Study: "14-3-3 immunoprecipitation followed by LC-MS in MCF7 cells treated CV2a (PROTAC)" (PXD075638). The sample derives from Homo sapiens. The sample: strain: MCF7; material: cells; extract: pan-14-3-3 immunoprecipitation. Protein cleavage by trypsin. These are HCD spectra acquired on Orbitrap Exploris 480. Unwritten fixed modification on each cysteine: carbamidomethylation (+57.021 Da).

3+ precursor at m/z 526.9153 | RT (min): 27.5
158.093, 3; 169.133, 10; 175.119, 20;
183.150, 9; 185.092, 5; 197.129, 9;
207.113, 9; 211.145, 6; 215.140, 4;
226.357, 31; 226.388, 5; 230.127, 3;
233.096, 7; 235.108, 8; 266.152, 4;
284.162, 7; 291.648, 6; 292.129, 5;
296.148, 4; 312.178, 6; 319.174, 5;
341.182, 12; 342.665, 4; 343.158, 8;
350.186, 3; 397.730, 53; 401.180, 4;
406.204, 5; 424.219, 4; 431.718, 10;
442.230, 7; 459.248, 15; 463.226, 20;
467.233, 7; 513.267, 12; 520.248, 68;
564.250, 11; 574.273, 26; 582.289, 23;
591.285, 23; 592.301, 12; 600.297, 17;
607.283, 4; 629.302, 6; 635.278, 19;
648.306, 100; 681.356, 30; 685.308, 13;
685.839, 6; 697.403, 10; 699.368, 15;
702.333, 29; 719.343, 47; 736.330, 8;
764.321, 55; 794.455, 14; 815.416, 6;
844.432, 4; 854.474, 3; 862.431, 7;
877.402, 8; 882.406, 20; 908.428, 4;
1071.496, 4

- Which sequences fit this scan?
  ERDYAEIQDFHR
Confidence: 99%

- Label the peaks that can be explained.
  y(1)+	175.12
y(2)+	312.18
y(3)+	459.25
y(3)++	230.13
y(4)+	574.27
y(5)+	702.33
y(6)+	815.42
b(3)+	401.18
b(5)+	635.28
b(6)+	764.32
b(7)+	877.40
y(1)-NH3+	158.09
y(5)-NH3+	685.31
y(5)-H2O++	342.67
y(5)-NH3++	343.16
a(5)+	607.28
a(6)+	736.33
int(AEIQ)	442.23

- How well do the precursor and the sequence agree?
  The calculated m/z is 526.9147, so the error is +1.1 ppm.

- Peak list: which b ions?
  b3, b5, b6 and b7.

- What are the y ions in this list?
  y1, y2, y3, y4, y5 and y6.